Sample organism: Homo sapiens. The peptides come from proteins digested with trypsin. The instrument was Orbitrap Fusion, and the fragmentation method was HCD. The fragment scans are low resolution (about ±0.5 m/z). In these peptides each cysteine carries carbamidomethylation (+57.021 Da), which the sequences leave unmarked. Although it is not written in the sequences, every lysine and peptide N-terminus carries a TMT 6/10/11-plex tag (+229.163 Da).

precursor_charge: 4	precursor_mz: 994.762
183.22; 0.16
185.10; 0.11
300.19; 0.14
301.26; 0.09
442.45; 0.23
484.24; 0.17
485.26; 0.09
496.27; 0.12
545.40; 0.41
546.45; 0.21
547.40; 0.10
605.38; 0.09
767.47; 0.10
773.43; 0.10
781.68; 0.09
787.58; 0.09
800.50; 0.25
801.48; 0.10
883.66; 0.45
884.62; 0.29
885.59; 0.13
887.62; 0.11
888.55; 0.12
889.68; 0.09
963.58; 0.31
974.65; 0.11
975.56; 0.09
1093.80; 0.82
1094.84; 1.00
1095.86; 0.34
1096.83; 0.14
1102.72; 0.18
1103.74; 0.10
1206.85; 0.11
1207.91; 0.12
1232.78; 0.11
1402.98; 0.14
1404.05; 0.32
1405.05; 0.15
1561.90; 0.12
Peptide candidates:
1) VSEPGTSSQQSDEILSESPSPSDPVLPLPALIQEGR: 90%
PTMs: only the fixed ones; Elemental formula: C168[13C]4H280N43[15N]O63; Intensity explained: 56%; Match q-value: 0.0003; From protein: Sp110 nuclear body protein (SP110, Q9HB58); Species: Homo sapiens; Observed mass: 3975.019 Da; Order not shown by the fragments: V1-E3, P4-T6, Q10-E13, I14-P19, S20-D23, P24-V25, P27-L28, P29-R36
Fragment annotation: 442.45 is y_8(2+), 545.40 is b_3, 781.68 is b_13(2+), 800.50 is b_6, 801.48 is b_6 iso1, 883.66 is y_8, 884.62 is y_8 iso1, 887.62 is b_7, 974.65 is b_8, 1093.80 is y_10, 1094.84 is b_19(2+), 1102.72 is b_9, 1103.74 is b_9 iso1, 1206.85 is y_11, 1402.98 is y_13, 1561.90 is b_13